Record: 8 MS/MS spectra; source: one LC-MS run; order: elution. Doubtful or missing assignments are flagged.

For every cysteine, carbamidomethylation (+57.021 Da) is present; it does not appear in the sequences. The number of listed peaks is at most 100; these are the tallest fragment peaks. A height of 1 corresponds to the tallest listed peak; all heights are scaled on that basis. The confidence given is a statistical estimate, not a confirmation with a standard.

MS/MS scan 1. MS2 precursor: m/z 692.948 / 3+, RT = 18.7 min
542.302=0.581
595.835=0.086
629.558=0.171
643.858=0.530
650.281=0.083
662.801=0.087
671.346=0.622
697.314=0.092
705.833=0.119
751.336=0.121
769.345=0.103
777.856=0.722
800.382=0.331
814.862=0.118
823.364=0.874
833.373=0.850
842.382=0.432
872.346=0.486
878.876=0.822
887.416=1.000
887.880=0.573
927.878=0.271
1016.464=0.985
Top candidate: GFEGSCS(ph)QKESEEGNPVR [fairly confident]
Fragment assignments: 542.302 is y5, 671.346 is y6, 751.336 is y13-H3PO4++, 800.382 is y7, 823.364 is y15-H3PO4++, 872.346 is y15++, 887.416 is y8, 887.880 is y16-H3PO4++, 927.878 is y16-H2O++, 1016.464 is y9

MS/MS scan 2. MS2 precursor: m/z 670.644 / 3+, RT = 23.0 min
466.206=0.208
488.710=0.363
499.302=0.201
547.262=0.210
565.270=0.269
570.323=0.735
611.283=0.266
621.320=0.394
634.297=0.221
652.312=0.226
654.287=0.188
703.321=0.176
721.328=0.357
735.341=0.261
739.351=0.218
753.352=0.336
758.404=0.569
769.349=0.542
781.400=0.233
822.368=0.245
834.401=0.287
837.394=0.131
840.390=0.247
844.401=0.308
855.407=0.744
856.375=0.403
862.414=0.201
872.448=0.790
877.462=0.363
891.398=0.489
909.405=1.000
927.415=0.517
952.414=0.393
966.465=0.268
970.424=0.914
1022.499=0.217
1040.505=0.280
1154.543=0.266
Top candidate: STPSHGSVSSLNSTGSLS(ph)PK [leaning]; STPSHGSVSSLNSTGS(ph)LSPK [doubtful]
Fragment assignments (first sequence): 466.206 is internal-PSHGS, 565.270 is internal-PSHGSV, 570.323 is y6-H3PO4, 611.283 is y5, 654.287 is b7, 735.341 is b8-H2O, 753.352 is b8, 758.404 is y8-H3PO4, 769.349 is y7, 822.368 is b9-H2O, 840.390 is b9, 856.375 is y8, 872.448 is y9-H3PO4, 909.405 is b10-H2O, 927.415 is b10, 952.414 is y9-H2O, 970.424 is y9, 1022.499 is b11-H2O, 1040.505 is b11, 1154.543 is b12

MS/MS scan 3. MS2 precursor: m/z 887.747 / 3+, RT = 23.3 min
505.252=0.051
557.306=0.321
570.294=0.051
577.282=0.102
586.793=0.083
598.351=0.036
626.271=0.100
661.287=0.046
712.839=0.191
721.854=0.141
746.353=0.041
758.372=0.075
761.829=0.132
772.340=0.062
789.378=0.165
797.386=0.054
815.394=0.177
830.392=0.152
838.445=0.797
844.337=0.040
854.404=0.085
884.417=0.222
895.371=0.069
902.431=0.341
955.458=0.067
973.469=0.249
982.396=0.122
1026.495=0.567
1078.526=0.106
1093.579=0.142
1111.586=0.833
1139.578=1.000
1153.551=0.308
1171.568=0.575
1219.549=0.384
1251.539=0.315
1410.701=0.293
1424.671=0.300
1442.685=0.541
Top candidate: ATASPRPSSGNIPSSPTASGGGS(ph)PTSPR [tentative]; ATASPRPSSGNIPSSPT(ph)ASGGGSPTSPR [doubtful]; ATASPRPSSGNIPSS(ph)PTASGGGSPTSPR [doubtful]; ATASPRPSSGNIPSSPTAS(ph)GGGSPTSPR [doubtful]
Fragment assignments (first sequence): 557.306 is y5, 570.294 is b12++, 577.282 is y13-H3PO4++, 626.271 is y13++, 712.839 is y16-H3PO4++, 761.829 is y16++, 797.386 is y9-H3PO4, 884.417 is y10-H3PO4, 895.371 is y9, 955.458 is y11-H3PO4, 982.396 is y10, 1026.495 is b11, 1111.586 is a12, 1139.578 is b12, 1153.551 is y13-H3PO4, 1251.539 is y13, 1410.701 is b15, 1424.671 is y16-H3PO4

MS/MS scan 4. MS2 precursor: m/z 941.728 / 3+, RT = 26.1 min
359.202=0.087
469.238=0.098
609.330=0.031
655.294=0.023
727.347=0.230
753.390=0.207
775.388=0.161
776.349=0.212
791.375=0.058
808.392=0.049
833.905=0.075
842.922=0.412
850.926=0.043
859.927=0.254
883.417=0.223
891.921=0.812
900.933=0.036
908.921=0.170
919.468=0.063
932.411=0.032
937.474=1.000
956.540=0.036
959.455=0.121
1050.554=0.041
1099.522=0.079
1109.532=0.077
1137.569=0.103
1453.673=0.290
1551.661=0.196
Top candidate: GECSGPATVNNSS(ph)DTESIPSPHTEAAK [doubtful]; GECSGPATVNNS(ph)SDTESIPSPHTEAAK [doubtful]; GECS(ph)GPATVNNSSDTESIPSPHTEAAK [doubtful]; GECSGPATVNNSSDT(ph)ESIPSPHTEAAK [doubtful]
Fragment assignments (first sequence): 469.238 is y9++, 753.390 is y7, 919.468 is y9-H2O, 937.474 is y9, 1050.554 is y10, 1137.569 is y11

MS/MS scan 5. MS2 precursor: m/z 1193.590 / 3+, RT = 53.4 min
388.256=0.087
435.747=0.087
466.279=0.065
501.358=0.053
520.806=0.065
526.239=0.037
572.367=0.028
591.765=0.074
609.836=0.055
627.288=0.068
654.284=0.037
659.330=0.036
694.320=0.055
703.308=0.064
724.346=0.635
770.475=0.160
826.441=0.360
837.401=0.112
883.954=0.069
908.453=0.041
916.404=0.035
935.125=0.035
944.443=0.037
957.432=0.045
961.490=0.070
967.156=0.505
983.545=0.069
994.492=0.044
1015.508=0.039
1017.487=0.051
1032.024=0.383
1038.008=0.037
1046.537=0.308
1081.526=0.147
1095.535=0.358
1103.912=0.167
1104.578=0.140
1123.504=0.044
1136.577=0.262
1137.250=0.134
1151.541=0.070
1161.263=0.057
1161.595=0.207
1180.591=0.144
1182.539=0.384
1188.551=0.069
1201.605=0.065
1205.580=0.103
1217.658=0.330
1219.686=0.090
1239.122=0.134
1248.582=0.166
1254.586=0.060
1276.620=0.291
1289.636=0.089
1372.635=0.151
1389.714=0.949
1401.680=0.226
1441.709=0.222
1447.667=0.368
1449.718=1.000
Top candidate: GDPQQQSITHIAIPQEAYNAVHVSGS(ph)PTALAAVK [fairly confident]
Fragment assignments: 388.256 is y4, 572.367 is y6, 654.284 is b6, 659.330 is y13++, 770.475 is y8, 983.545 is y11-H3PO4, 994.492 is y10, 1038.008 is b19-NH3++, 1046.537 is y21-H3PO4++, 1081.526 is y11, 1095.535 is y21++, 1180.591 is y12, 1188.551 is b11-NH3, 1205.580 is b11, 1219.686 is y13-H3PO4, 1276.620 is b12, 1389.714 is b13

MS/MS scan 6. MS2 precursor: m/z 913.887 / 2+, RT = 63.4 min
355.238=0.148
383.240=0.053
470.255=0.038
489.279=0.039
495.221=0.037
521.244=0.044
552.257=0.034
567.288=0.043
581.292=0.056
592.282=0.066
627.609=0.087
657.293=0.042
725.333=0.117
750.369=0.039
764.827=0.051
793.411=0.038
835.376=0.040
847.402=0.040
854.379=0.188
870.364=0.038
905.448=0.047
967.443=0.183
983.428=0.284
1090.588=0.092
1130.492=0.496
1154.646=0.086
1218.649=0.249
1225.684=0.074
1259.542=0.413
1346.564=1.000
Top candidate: SLS(ph)LSEFEEGSYGWR [tentative]; S(ph)LSLSEFEEGSYGWR [tentative]
Fragment assignments (first sequence): 470.255 is b5-H3PO4, 581.292 is y4, 725.333 is y6, 764.827 is y13-H3PO4++, 854.379 is y7, 870.364 is y14++, 983.428 is y8, 1130.492 is y9, 1259.542 is y10, 1346.564 is y11

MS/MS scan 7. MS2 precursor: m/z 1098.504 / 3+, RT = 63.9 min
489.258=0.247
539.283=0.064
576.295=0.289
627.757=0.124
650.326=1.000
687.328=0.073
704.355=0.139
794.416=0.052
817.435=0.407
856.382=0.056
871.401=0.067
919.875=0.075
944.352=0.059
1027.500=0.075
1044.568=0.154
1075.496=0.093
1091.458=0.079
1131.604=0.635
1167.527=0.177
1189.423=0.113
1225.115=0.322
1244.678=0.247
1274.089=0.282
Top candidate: HSVTAAT(ph)PPPS(ph)PTSGESGDLLSNLLQSPSSAK [doubtful]; HS(ph)VTAATPPPS(ph)PTSGESGDLLSNLLQSPSSAK [doubtful]; HSVTAAT(ph)PPPSPTSGES(ph)GDLLSNLLQSPSSAK [doubtful]; HSVTAAT(ph)PPPSPTS(ph)GESGDLLSNLLQSPSSAK [doubtful]
Fragment assignments (first sequence): 489.258 is y5, 576.295 is y6, 650.326 is b7-H3PO4, 687.328 is y7-NH3, 704.355 is y7, 817.435 is y8, 919.875 is b19-H3PO4++, 1044.568 is y10, 1131.604 is y11, 1167.527 is y23-H2O++, 1244.678 is y12

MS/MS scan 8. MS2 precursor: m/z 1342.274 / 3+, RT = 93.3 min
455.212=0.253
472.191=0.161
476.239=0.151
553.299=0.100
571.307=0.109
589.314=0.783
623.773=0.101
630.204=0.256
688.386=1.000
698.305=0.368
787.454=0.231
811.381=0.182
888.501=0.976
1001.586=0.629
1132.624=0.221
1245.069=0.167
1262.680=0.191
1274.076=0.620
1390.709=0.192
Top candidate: LNTLEPLEDQDLPMNELDES(ph)EEEEMITVVLEEAK [leaning]; LNT(ph)LEPLEDQDLPMNELDESEEEEMITVVLEEAK [doubtful]
Fragment assignments (first sequence): 455.212 is internal-PLED, 476.239 is y4, 553.299 is b5-H2O, 571.307 is b5, 589.314 is y5, 688.386 is y6, 787.454 is y7, 888.501 is y8, 1001.586 is y9, 1132.624 is y10, 1390.709 is y12

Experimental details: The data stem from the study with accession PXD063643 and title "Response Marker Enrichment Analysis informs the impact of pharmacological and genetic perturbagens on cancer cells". Organism of origin: Homo sapiens. This study builds and validates an enrichment method, Response Marker Enrichment Analysis, for inferring the effects of drugs on cancer cells from proteomics data. In this phosphoproteomics set, three acute myeloid leukaemia cell lines (P31/FUJ, MV4-11, HL-60) were treated with cytarabine for 2, 6 or 24 hours or left as controls, in triplicate, to build compound activity marker signatures. Experimental condition: strain: P31/FUJ; material: acute myeloid leukaemia cell line cells; health: acute myeloid leukaemia; treatment: cytarabine; dose: 2 µM; time: 6 h; extract: phosphopeptide enrichment (TiO2). The digestion used trypsin. Analysis was carried out on Q Exactive.